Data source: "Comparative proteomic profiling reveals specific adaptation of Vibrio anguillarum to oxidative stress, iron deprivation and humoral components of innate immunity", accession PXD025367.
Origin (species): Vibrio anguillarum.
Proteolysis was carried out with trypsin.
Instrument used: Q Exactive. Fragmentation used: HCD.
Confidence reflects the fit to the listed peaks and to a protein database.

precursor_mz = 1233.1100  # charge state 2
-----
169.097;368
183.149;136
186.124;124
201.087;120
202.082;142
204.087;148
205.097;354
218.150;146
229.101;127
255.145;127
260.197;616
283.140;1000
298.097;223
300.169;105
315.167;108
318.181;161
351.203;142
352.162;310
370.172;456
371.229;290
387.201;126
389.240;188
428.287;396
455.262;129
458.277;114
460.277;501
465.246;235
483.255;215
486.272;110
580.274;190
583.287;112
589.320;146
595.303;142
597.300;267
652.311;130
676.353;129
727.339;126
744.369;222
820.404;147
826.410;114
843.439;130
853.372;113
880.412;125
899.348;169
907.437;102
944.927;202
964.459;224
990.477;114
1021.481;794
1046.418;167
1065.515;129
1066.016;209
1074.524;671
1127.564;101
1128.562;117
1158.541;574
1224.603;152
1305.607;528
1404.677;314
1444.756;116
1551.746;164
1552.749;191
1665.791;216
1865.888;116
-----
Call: FGLPANSLNFVFHGGSGSSEAEIK, almost certain, 99%
Error: +1.3 ppm; Protein: Fructose-bisphosphate aldolase (fbaA, A0A191W1B9); Position in protein: 252-275; Precursor neutral mass: 2464.205 Da; Stretches of unproven order: F1-G2, P4-A5, N6-L8, G17-S18, I23-K24
Explained peaks: int(PA) (169.097); int(EA) (201.087); int(NS) (202.082); b2 (205.097); y2 (260.197); int(PAN) (283.140); b3-H2O (300.169); int(NSL) (315.167); b3 (318.181); int(PANS) (370.172); y3-H2O (371.229); y3 (389.240); a5 (458.277); y4 (460.277); int(PANSL) (483.255); b5 (486.272); b6-NH3 (583.287); y5 (589.320); int(PANSLN) (597.300); y6 (676.353); y8 (820.404); y9 (907.437); y10 (964.459); y19^2+ (990.477); y11 (1021.481); y21-H2O^2+ (1065.515); y21-NH3^2+ (1066.016); y21^2+ (1074.524); y12 (1158.541); p-NH3^2+ (1224.603); y13 (1305.607); y14 (1404.677); y15 (1551.746); y15 M+1 (1552.749); y16 (1665.791)